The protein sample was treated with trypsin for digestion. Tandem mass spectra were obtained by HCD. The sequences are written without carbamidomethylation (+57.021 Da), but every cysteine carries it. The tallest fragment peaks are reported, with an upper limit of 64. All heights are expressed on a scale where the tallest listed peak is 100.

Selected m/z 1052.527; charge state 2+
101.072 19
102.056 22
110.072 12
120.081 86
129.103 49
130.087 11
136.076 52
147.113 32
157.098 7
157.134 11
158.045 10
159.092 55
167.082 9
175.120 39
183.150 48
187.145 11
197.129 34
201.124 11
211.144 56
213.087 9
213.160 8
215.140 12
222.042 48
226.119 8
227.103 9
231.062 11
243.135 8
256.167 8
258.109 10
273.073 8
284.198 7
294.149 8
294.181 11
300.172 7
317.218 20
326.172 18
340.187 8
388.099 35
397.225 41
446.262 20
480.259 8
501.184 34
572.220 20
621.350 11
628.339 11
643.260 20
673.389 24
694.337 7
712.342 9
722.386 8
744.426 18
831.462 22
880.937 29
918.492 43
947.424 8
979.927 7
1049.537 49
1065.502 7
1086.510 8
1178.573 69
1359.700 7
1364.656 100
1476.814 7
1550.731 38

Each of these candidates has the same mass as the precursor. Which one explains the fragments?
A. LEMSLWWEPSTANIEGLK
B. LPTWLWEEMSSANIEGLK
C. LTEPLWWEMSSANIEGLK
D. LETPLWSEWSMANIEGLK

C, namely LTEPLWWEMSSANIEGLK.

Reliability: very strong, 99%
Marked peaks:
imm(E)	102.056
y1-H2O	129.103
y1-NH3	130.087
y1	147.113
imm(W)	159.092
PL-CO internal	183.150
a2	187.145
b2-H2O	197.129
PL internal	211.144
b2	215.140
EP internal	227.103
IE internal	243.135
LW internal	300.172
y3	317.218
b3-H2O	326.172
EPL internal	340.187
PLW internal	397.225
y4	446.262
y6	673.389
PLWWE internal	712.342
b6-H2O	722.386
y7	744.426
y8	831.462
y15(2+)	880.937
y9	918.492
y10	1049.537
y11	1178.573
y12	1364.656
y13	1550.731